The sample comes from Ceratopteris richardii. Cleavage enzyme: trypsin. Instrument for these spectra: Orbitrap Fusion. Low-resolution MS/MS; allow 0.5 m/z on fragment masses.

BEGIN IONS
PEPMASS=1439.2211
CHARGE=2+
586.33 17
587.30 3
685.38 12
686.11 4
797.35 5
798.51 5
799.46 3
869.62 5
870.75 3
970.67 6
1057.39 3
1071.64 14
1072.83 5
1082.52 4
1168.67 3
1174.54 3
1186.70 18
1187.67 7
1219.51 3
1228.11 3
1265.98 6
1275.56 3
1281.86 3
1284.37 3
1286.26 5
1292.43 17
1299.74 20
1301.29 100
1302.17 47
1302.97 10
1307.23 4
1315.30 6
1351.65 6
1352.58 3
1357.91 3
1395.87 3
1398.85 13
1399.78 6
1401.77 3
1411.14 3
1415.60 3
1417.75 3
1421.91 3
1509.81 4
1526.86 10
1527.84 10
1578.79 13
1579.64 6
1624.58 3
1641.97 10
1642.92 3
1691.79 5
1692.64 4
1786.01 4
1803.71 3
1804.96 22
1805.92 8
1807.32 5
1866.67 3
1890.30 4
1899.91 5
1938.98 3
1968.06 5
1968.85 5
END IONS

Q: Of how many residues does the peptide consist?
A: 26 residues.

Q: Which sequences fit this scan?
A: YIPSNTFSYYDQVLDTTALVGAVPSR (confident)

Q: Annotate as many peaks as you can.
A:
586.33: y6
685.38: y7
798.51: y8
869.62: y9
970.67: y10
1071.64: y11
1186.70: y12
1299.74: y13
1398.85: y14
1526.86: y15
1641.97: y16
1804.96: y17
1968.06: y18
1301.29: y24++
1357.91: y25++
1351.65: b11
1578.79: b13
1691.79: b14
1168.67: y12-H2O
1281.86: y13-H2O
1509.81: y15-NH3
1292.43: y24-H2O++
1219.51: b10-NH3
587.30: y6 13C
799.46: y8 13C
870.75: y9 13C
1072.83: y11 13C
1187.67: y12 13C
1352.58: b11 13C
1399.78: y14 13C
1527.84: y15 13C
1579.64: b13 13C
1642.92: y16 13C
1692.64: b14 13C
1805.92: y17 13C

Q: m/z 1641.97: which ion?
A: That peak, m/z 1641.97, is y16: the last 16 residues (DQVLDTTALVGAVPSR), charge 1+.

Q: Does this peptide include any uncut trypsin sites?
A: The peptide contains none.

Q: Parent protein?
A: 5-methyltetrahydropteroyltriglutamate--homocysteine S-methyltransferase (KP509_12G086700, A0A8T2TNS2), residues 160 to 185; it is shared, with other genes numbering 1.